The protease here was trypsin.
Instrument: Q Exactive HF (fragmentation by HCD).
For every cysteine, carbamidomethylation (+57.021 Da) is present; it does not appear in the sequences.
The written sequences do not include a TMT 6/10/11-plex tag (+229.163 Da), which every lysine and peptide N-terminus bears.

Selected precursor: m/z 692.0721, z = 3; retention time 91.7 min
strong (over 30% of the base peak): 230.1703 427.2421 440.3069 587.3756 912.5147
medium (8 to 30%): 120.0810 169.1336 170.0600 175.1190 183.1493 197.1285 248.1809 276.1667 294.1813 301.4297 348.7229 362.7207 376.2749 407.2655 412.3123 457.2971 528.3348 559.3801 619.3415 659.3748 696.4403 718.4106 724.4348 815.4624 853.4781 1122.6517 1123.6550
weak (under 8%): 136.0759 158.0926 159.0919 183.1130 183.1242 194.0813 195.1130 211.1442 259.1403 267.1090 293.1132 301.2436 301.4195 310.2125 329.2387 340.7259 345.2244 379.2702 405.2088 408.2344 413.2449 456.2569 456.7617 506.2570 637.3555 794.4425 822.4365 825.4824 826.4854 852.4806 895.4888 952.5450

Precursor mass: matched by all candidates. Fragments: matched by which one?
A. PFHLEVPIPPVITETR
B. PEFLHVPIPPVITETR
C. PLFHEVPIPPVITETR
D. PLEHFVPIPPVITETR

C; PLFHEVPIPPVITETR.

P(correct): 99%
Ions assigned:
175.1190,y1
276.1667,y2
405.2088,y3
506.2570,y4
619.3415,y5
718.4106,y6
815.4624,y7
408.2344,y7^2
912.5147,y8
456.7617,y8^2
1122.6517,y10
440.3069,b2
587.3756,b3
724.4348,b4
362.7207,b4^2
853.4781,b5
427.2421,b5^2
952.5450,b6
158.0926,y1-NH3
259.1403,y2-NH3
895.4888,y8-NH3
826.4854,b13-H2O^2
412.3123,a2
559.3801,a3
696.4403,a4
825.4824,a5
169.1336,int VP-CO
183.1493,int PI-CO
195.1130,int PP
197.1285,int VP
211.1442,int PI
267.1090,int HE
294.1813,int PPV
310.2125,int VPI
407.2655,int VPIP
637.3555,int PPVITE
120.0810,F immonium
230.1703,cleaved tag